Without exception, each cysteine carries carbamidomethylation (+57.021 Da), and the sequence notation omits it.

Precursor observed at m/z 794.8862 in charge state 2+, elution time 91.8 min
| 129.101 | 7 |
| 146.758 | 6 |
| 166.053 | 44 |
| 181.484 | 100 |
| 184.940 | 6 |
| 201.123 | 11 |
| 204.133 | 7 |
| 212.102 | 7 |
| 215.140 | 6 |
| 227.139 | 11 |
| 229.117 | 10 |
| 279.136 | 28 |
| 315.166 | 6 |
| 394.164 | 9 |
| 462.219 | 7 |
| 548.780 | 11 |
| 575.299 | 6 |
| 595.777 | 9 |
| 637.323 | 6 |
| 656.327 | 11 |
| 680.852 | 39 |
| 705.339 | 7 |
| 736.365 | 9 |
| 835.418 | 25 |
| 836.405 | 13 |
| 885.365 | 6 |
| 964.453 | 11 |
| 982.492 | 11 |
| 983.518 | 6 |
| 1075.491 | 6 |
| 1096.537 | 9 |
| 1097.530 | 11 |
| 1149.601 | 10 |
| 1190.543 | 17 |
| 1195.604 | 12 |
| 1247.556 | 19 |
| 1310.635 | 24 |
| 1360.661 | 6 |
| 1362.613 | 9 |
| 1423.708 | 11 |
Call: TPISEHAVFNVDLM(ox) (almost certain)
Calculated monoisotopic mass: 1587.7603 Da
Precursor mass error: -1.5 ppm
Bonds covered: 8 of 13
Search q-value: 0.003
Organism: Homo sapiens
Precursor neutral mass: 1587.758 Da
Termini: one end was not made by the enzyme
Peak annotations: 166.053 y1, 279.136 y2, 835.418 b8, 1310.635 b12, 1190.543 y10, 1195.604 b11, 1097.530 b10 isotope, 982.492 b9, 1423.708 b13, 548.780 b10^2+, 1096.537 b10, 595.777 y10^2+, 394.164 y3, 736.365 b7, 215.140 y2-64

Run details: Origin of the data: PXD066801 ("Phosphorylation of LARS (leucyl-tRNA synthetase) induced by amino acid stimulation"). Organism(s): Homo sapiens. Recorded for this sample: strain: HEK293T; material: cells; genotype: overexpression of FLAG-tagged LARS; extract: anti-FLAG affinity purification, in-gel digest of LARS band. Enzyme: trypsin. The mass spectrometer was Orbitrap Eclipse.